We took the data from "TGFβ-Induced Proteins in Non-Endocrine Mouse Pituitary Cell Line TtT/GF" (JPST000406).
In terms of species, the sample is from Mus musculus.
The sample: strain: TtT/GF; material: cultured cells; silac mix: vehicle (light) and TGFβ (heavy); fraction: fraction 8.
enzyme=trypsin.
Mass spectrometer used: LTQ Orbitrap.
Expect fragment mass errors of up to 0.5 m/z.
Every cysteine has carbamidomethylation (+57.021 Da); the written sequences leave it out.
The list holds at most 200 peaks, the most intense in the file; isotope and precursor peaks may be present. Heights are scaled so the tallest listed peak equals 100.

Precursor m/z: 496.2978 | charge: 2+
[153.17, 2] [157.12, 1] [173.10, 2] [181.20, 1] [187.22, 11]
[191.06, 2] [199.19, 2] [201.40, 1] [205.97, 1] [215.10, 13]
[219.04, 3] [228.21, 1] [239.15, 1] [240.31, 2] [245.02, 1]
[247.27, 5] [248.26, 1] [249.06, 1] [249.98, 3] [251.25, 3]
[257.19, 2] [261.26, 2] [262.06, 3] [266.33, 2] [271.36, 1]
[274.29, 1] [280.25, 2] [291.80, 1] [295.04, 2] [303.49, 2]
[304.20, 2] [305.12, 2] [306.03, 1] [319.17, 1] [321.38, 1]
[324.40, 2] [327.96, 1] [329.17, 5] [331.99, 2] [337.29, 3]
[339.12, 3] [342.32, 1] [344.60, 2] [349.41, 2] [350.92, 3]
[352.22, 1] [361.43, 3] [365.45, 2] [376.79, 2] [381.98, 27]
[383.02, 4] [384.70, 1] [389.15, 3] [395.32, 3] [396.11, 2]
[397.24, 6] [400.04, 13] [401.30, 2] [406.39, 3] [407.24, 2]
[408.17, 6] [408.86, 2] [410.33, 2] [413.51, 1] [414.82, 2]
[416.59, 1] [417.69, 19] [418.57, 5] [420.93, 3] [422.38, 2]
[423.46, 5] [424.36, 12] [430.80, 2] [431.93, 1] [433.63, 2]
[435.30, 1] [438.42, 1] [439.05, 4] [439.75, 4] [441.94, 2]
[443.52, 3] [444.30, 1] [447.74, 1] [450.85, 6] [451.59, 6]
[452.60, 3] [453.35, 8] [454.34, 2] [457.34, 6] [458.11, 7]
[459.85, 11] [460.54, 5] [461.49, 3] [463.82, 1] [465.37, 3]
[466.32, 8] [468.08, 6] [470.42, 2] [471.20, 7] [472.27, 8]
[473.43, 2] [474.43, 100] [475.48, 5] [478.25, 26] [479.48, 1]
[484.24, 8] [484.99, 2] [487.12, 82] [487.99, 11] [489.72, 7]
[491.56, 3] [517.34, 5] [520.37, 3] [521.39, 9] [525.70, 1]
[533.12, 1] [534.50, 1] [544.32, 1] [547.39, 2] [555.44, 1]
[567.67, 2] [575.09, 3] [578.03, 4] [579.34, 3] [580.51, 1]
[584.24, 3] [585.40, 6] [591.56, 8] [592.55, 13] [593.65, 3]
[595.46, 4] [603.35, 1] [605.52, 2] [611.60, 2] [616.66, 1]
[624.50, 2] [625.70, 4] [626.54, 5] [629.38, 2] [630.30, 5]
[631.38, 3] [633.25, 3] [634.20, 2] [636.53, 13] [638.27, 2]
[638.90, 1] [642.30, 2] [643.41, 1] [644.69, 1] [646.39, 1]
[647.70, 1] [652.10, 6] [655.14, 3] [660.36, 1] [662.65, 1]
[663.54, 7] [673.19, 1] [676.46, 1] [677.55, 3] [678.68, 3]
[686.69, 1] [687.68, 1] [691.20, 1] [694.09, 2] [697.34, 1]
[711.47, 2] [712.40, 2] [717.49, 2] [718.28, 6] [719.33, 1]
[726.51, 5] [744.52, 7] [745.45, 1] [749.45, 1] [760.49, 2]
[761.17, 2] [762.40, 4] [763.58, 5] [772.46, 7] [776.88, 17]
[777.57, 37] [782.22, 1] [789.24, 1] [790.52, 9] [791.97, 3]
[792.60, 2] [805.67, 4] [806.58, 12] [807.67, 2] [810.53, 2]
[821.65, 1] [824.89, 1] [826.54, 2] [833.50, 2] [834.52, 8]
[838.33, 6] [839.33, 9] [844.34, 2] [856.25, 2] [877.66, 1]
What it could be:
  DVNAAIAAIK(+6.02) [0.99]
Modified residues: a heavy SILAC label on K10 | Elemental formula: C37[13C]6H76N12O14 | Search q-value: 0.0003 | Protein: Tubulin alpha-4A chain (Tuba4a, P68368) | Protein's organism: Mus musculus | Measured neutral mass: 990.581 Da
Identified fragments: 153.17: y1, 337.29: y3, 521.39: y5, 592.55: y6, 663.54: y7, 777.57: y8, 215.10: b2, 329.17: b3, 400.04: b4, 471.20: b5, 584.24: b6, 726.51: b8, 839.33: b9, 381.98: b4-H2O, 453.35: b5-H2O, 638.27: b7-NH3, 187.22: a2, 487.12: prec-H2O^2, 454.34: b5-H2O+i, 593.65: y6+i